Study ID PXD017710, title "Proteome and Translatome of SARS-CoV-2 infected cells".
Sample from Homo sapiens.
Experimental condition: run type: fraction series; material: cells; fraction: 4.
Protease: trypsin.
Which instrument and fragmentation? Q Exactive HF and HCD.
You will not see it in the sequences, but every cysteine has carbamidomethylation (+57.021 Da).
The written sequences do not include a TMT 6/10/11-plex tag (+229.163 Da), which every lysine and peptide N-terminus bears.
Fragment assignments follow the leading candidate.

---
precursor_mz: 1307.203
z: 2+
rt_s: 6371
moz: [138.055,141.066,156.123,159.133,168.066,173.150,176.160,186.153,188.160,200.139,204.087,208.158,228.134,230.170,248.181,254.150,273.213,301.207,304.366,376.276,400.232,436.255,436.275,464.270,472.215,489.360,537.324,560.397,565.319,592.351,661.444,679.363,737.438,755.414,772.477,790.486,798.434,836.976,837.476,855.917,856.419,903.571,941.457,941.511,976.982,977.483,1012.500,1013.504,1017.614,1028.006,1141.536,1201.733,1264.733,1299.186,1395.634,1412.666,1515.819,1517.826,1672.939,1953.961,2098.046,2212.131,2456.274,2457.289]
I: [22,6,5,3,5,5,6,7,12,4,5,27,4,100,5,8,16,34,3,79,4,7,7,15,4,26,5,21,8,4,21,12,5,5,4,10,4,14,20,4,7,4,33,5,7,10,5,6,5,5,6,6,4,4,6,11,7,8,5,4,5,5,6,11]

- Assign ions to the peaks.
  376.276 = y1 | 489.360 = y2 | 560.397 = y3 | 661.444 = y4 | 790.486 = y5 | 903.571 = y6 | 1017.614 = y7 | 1201.733 = y9 | 1672.939 = y13 | 836.976 = y13^2 | 301.207 = b1 | 464.270 = b2 | 565.319 = b3 | 679.363 = b4 | 941.457 = b6 | 1012.500 = b7 | 1141.536 = b8 | 1412.666 = b10 | 855.917 = b13^2 | 976.982 = b15^2 | 772.477 = y5-H2O | 1395.634 = b10-NH3 | 273.213 = a1 | 436.275 = a2 | 537.324 = a3 | 200.139 = LN-CO internal | 228.134 = LN internal | 472.215 = DAER internal | 230.170 = tag ion | 837.476 = y13^2 isotope | 856.419 = b13^2 isotope | 977.483 = b15^2 isotope

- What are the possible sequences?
  AYTNFDAERDALNIETAIK - 99%

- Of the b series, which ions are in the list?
  b1, b2, b3, b4, b6, b7, b8, b10, b13 and b15.